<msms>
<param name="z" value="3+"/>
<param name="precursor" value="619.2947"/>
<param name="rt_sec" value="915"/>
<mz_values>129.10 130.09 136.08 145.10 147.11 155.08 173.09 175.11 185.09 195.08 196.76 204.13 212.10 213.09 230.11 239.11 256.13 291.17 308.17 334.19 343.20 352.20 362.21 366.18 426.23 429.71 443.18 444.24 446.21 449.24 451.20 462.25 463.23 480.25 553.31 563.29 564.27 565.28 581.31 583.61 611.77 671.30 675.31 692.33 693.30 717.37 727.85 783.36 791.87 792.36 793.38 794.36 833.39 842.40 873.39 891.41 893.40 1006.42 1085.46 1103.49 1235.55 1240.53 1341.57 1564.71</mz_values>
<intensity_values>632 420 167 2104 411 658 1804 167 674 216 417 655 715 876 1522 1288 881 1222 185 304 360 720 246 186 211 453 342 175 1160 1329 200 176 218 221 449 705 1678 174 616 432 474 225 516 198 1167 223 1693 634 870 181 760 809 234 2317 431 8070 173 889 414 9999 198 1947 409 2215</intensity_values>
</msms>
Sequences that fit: {"ATTQLTHPDPTEDSASGK": "secure, 99%"}
Monoisotopic mass: 1854.8595 Da; Intensity explained: 81%; Backbone bonds with an ion: 14 of 17; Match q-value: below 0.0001; Taxon: Sordaria macrospora; Termini: one end was not made by the enzyme; Stretches of unproven order: A1-T2, T6-H7, P8-D9
Peak assignments: 1103.49 y11 | 891.41 y9 | 842.40 y16++ | 1564.71 y15-H2O | 145.10 a2 | 173.09 b2 | 727.85 y14++ | 564.27 y6 | 230.11 TQ internal | 449.24 y5 | 239.11 TH internal | 291.17 y3 | 693.30 y7 | 446.21 y9++ | 256.13 b3-H2O | 213.09 PD internal | 791.87 y15++ | 794.36 y8 | 352.20 LTH internal | 212.10 TQ-H2O internal | 185.09 PD-CO internal | 155.08 b2-H2O | 204.13 y2 | 783.36 b15++ | 611.77 y12-H2O++ | 873.39 y9-H2O | 130.09 y1-NH3 | 147.11 y1 | 343.20 TQL internal | 443.18 DPTE internal | 334.19 LTH-H2O internal | 362.21 y4 | 833.39 y16-H2O++ | 671.30 y13++ | 480.25 QLTH internal | 451.20 THPD internal | 444.24 TTQL internal

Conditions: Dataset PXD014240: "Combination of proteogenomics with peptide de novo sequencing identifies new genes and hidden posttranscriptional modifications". The sample was prepared from Sordaria macrospora. Cleavage enzyme: trypsin.